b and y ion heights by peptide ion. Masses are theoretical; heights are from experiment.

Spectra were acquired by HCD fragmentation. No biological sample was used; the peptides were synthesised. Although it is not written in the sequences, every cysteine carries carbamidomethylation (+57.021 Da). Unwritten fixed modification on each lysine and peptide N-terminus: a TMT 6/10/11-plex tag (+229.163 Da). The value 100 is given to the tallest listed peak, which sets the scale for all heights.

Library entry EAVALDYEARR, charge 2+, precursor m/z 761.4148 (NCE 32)
175.1190;99 = y1
331.2201;12 = y2
359.2128;27 = b1
402.2572;18 = y3
430.2499;24 = b2
529.3184;29 = b3
531.2997;2 = y4
582.3120;10 = y10^2
600.3555;24 = b4
674.3589;25 = b10^2
694.3631;56 = y5
713.4395;15 = b5
809.3900;5 = y6
828.4664;100 = b6
922.4741;4 = y7
991.5298;8 = b7
993.5112;9 = y8
1092.5796;7 = y9
1120.5724;25 = b8
1163.6167;10 = y10
1191.6095;13 = b9
1347.7106;55 = b10

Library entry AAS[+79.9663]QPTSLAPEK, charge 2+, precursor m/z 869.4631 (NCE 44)
301.2073;84 = b1
372.2444;41 = b2
376.2757;75 = y1
505.3183;11 = y2
602.3711;100 = y3
673.4082;32 = y4
786.4922;5 = y5
873.5243;7 = y6
1071.6248;5 = y8

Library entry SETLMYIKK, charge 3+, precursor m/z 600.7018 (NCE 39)
317.2022;35 = b1
367.2704;16 = y2^2
376.2757;100 = y1
423.8125;23 = y3^2
446.2448;50 = b2
505.3441;43 = y4^2
547.2925;55 = b3
570.8644;31 = y5^2
627.4064;18 = y6^2
660.3766;66 = b4
677.9302;30 = y7^2
712.9148;21 = b8^2
733.5336;36 = y2
742.4515;18 = y8^2
791.4171;68 = b5
846.6177;28 = y3
954.4804;39 = b6
1009.6810;24 = y4
1067.5645;22 = b7
1140.7216;15 = y5
1253.8055;8 = y6

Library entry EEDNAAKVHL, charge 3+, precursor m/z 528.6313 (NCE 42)
132.1019;2 = y1
269.1608;39 = y2
359.2128;10 = b1
368.2292;4 = y3
398.7657;1 = y5^2
488.2554;14 = b2
491.3058;1 = y7^2
603.2823;46 = b3
608.8323;100 = b7^2
658.3665;16 = b8^2
717.3253;33 = b4
725.4871;3 = y4
788.3624;16 = b5
796.5242;3 = y5
859.3995;11 = b6
867.5613;1 = y6

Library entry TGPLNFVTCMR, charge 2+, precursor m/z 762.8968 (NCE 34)
175.1190;57 = y1
306.1594;14 = y2
331.2179;89 = b1
388.2393;49 = b2
466.1901;13 = y3
567.2378;27 = y4
598.3762;30 = b4
666.3062;16 = y5
712.4191;72 = b5
813.3746;25 = y6
859.4875;66 = b6
927.4175;25 = y7
958.5559;55 = b7
1059.6036;27 = b8
1137.5543;45 = y9
1194.5758;100 = y10
1219.6343;15 = b9
1350.6748;18 = b10